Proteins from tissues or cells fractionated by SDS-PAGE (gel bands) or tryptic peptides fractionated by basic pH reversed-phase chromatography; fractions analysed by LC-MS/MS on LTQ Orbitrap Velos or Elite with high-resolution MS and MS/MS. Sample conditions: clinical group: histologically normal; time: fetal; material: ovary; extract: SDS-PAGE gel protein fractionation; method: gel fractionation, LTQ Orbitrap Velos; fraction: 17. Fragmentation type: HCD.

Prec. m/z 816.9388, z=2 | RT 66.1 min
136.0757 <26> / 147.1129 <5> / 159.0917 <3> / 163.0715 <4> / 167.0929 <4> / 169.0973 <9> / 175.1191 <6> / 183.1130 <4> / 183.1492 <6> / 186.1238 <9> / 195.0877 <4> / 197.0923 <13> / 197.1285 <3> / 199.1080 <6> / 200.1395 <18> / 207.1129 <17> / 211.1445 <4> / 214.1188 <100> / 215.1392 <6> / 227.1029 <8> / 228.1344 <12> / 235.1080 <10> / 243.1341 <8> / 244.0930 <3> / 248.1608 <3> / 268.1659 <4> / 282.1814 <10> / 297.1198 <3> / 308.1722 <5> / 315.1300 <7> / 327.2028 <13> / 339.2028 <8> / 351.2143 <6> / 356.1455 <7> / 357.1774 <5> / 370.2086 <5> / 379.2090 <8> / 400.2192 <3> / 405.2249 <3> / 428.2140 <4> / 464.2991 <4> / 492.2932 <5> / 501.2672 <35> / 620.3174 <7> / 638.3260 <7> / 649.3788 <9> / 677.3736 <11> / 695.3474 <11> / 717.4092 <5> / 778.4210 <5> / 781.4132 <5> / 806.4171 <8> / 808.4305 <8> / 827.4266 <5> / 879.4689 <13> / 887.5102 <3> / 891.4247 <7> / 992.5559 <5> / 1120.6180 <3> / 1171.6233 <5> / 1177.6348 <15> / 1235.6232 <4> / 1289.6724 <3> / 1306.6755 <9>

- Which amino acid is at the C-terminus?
  Glycine, i.e. G.

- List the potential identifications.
  VNIEGGAIALGHPLGASG
Conf.: confident, 99%
Also possible: none found

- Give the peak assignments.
  214.12 is b2, 501.27 is y6, 200.14 is int NI-CO, 1177.63 is y14, 879.47 is y10, 197.09 is b2-NH3, 327.20 is b3, 228.13 is int NI, 695.35 is y8, 186.12 is a2, 1306.68 is y15, 379.21 is int ALGH, 808.43 is y9, 243.13 is int IE, 339.20 is int PLGA, 638.33 is y7, 620.32 is y7-H2O, 315.13 is int EGGA, 183.15 is int PL-CO, 215.14 is int IE-CO, 992.56 is y11, 357.18 is int NIE, 308.17 is int LGH, 167.09 is int GH-CO, 268.17 is int PLG, 163.07 is y2, 195.09 is int GH, 211.14 is int PL, 1120.62 is y13, 405.22 is int LGHP, 244.09 is int EGG

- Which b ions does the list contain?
  b2 and b3.